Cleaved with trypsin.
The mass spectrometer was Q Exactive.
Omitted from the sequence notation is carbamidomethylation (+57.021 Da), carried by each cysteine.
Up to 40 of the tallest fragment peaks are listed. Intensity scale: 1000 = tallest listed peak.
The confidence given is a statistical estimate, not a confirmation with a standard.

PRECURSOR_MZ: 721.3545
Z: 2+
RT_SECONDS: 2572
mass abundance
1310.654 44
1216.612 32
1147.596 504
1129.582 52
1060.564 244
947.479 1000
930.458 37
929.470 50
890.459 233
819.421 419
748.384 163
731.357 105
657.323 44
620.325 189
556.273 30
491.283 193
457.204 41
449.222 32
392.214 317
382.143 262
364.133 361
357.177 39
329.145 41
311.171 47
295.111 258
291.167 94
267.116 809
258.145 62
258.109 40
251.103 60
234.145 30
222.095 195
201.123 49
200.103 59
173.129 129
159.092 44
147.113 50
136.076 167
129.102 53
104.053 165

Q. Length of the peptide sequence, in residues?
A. Length: 14 residues.

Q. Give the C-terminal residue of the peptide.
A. It is lysine (K).

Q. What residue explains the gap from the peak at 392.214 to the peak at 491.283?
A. Gap 99.069: valine (V), residue mass 99.068.

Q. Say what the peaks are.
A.
y1	147.113
y2	234.145
y3	291.167
y4	392.214
y5	491.283
y6	620.325
y7	748.384
y8	819.421
y9	890.459
y10	947.479
y11	1060.564
y12	1147.596
y13	1310.654
b2	295.111
b3	382.143
y1-H2O	129.102
y7-NH3	731.357
y10-H2O	929.470
y10-NH3	930.458
y12-H2O	1129.582
b3-H2O	364.133
a2	267.116
int SL-CO	173.129
int AQ	200.103
int SL	201.123
int YS	251.103
int QE	258.109
int SLG	258.145
int AQE	329.145
int QEV	357.177
immonium M	104.053
immonium Y	136.076

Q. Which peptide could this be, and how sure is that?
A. MYSLGAAQEVTGSK
ID confidence: confident
Close rivals: -

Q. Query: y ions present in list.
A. y1, y2, y3, y4, y5, y6, y7, y8, y9, y10, y11, y12 and y13.

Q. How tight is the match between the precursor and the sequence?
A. Referenced to the computed m/z of 721.3532, the error is +1.8 ppm.

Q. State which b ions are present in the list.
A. b2 and b3.